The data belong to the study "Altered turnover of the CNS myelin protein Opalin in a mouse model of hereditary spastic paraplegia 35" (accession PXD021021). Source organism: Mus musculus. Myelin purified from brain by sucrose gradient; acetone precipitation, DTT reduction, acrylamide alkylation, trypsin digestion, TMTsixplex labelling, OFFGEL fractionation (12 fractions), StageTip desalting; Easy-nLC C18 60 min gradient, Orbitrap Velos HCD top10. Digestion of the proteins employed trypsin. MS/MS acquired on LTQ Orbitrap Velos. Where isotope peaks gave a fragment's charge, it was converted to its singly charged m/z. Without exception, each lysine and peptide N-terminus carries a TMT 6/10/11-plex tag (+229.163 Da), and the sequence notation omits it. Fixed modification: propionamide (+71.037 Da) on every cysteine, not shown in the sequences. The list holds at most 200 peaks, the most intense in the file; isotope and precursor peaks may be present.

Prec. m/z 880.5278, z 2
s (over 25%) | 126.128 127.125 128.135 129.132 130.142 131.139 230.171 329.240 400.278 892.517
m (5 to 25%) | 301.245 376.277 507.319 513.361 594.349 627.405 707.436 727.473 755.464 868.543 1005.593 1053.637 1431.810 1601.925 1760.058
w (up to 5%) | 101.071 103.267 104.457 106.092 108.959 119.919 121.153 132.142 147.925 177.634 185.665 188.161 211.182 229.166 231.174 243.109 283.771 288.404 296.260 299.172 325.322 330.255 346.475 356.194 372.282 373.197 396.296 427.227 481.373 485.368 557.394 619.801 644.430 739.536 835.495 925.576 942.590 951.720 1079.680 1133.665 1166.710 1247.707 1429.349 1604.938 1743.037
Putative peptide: VALNQIGQISMK (near certain)
Modifications: only the fixed ones; Molecular formula: C72[13C]8H140N18[15N]2O21S; Mass error: -1.2 ppm; Bond coverage: 11 of 11; Source protein: Ribosome-recycling factor, mitochondrial (Mrrf, Q9D6S7); Residues: 128-139; Protein's organism: Mus musculus; Precursor neutral mass: 1759.041 Da; Stretches of unproven order: none
Fragment annotation:
101.071,immonium Q
126.128,reporter ion
127.125,reporter ion
128.135,reporter ion
129.132,reporter ion
130.142,reporter ion
131.139,reporter ion
132.142,reporter ion isotope
230.171,cleaved tag
231.174,cleaved tag isotope
243.109,internal NQ
299.172,internal ALN
301.245,a1
329.240,b1
356.194,internal LNQ
372.282,a2
376.277,y1
400.278,b2
485.368,a3
507.319,y2
513.361,b3
594.349,y3
627.405,b4
707.436,y4
727.473,a5
755.464,b5
835.495,y5
868.543,b6
892.517,y6
925.576,b7
1005.593,y7
1053.637,b8
1133.665,y8
1166.710,b9
1247.707,y9
1431.810,y11
1760.058,prec